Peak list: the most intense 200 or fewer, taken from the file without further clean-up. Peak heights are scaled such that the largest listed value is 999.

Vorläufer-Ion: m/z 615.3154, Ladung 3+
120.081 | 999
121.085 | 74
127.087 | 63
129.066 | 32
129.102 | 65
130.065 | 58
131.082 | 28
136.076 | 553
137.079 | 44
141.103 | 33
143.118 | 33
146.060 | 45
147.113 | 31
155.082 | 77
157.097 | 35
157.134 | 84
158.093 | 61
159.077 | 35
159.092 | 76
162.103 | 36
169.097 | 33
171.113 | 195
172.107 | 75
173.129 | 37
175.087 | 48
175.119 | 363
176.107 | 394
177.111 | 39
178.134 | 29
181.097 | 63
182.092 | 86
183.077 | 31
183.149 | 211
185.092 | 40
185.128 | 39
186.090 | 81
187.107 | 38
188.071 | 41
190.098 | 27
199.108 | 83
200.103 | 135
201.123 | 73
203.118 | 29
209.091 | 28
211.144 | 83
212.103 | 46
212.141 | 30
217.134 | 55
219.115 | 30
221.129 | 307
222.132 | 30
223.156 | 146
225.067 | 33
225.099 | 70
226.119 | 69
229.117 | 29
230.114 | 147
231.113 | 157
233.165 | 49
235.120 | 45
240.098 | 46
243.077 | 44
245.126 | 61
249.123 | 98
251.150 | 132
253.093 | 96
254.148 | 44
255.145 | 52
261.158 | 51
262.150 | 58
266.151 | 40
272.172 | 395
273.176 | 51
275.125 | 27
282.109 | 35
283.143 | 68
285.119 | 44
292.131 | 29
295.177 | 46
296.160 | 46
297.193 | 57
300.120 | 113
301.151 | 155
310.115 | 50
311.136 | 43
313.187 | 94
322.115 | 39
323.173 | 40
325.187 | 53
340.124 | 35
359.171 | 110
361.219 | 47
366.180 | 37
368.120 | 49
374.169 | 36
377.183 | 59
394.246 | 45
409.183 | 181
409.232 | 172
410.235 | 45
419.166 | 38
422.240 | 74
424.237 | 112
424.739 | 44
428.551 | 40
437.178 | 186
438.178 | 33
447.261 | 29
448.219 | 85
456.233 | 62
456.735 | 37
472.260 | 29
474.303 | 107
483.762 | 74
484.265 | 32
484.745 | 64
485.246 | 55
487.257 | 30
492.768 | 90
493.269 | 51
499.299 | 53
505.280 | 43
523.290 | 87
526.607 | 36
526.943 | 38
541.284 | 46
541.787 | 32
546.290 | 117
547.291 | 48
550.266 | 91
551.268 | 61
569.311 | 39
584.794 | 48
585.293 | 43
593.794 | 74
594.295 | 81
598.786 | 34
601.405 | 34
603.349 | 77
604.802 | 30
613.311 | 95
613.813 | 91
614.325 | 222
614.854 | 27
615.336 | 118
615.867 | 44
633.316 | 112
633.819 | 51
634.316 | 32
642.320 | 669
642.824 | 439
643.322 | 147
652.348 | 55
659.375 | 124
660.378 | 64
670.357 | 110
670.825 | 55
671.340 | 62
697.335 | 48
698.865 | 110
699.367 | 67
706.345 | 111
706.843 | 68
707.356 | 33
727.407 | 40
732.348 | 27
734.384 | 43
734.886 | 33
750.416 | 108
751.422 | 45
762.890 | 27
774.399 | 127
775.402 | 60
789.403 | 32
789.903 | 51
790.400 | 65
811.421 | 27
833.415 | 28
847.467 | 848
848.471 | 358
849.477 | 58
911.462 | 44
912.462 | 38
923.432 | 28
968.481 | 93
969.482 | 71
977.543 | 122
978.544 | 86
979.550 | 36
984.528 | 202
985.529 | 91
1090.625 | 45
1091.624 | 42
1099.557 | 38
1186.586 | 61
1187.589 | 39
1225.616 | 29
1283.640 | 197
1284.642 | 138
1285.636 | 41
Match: FTQALPSDHPFELVSR (high)
Mods: none; Formula: C84H126N22O25; Explained intensity: 53%; Bond coverage: 14 of 15; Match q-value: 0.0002; From protein: guanylate cyclase (PTSG_09824, F2UP57); Protein positions: 604-619; Protein's organism: Salpingoeca rosetta; Neutral mass: 1842.924 Da; Order taken from the database: F1-T2
Ion assignments:
- immonium F, 120.081
- immonium F 13C, 121.085
- internal-PS-CO, 157.097
- internal-AL-CO, 157.134
- y1-NH3, 158.093
- internal-VS-H2O, 169.097
- y3-H2O^2, 172.107
- y1, 175.119
- internal-LP-CO, 183.149
- internal-PS, 185.092
- internal-AL, 185.128
- internal-VS, 187.107
- internal-QA, 200.103
- internal-LP, 211.144
- internal-TQ-H2O, 212.103
- a2, 221.129
- a2 13C, 222.132
- internal-DH-CO, 225.099
- internal-TQ, 230.114
- b2-H2O, 231.113
- internal-HP, 235.120
- y2-NH3, 245.126
- b2, 249.123
- internal-DH, 253.093
- y2, 262.150
- internal-PSD-H2O, 282.109
- internal-TQA-H2O, 283.143
- internal-PSD, 300.120
- internal-TQA, 301.151
- internal-QAL, 313.187
- internal-SDH-H2O, 322.115
- internal-SDH, 340.124
- b3-H2O, 359.171
- y3, 361.219
- internal-PFE, 374.169
- b3, 377.183
- y7^2, 424.237
- y7^2 13C, 424.739
- internal-PSDH, 437.178
- internal-PSDH 13C, 438.178
- b4, 448.219
- y4, 474.303
- y8-H2O^2, 483.762
- y8-H2O^2 13C, 484.265
- internal-PFEL, 487.257
- y8^2, 492.768
- y8^2 13C, 493.269
- y10-H2O^2, 584.794
- y10-H2O^2 13C, 585.293
- y10^2, 593.794
- y10^2 13C, 594.295
- y5, 603.349
- y11-H2O^2, 633.316
- y11-H2O^2 13C, 633.819
- y11-H2O^2 13C2, 634.316
- y11^2, 642.320
- y11^2 13C, 642.824
- y11^2 13C2, 643.322
- y12^2, 698.865
- y12^2 13C, 699.367
- y13^2, 734.384
- y13^2 13C, 734.886
- y6, 750.416
- y6 13C, 751.422
- y14-H2O^2, 789.403
- y14-NH3^2, 789.903
- y14-NH3^2 13C, 790.400
- y7, 847.467
- y7 13C, 848.471
- y7 13C2, 849.477
- y8, 984.528
- y8 13C, 985.529
- y9, 1099.557
- y10, 1186.586
- y10 13C, 1187.589
- y11, 1283.640
- y11 13C, 1284.642
- y11 13C2, 1285.636

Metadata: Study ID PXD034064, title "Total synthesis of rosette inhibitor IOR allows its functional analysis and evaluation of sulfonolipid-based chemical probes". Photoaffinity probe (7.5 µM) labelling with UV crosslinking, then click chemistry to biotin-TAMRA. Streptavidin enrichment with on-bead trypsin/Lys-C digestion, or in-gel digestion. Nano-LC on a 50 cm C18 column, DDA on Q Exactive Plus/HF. Peptides were generated by digestion with trypsin.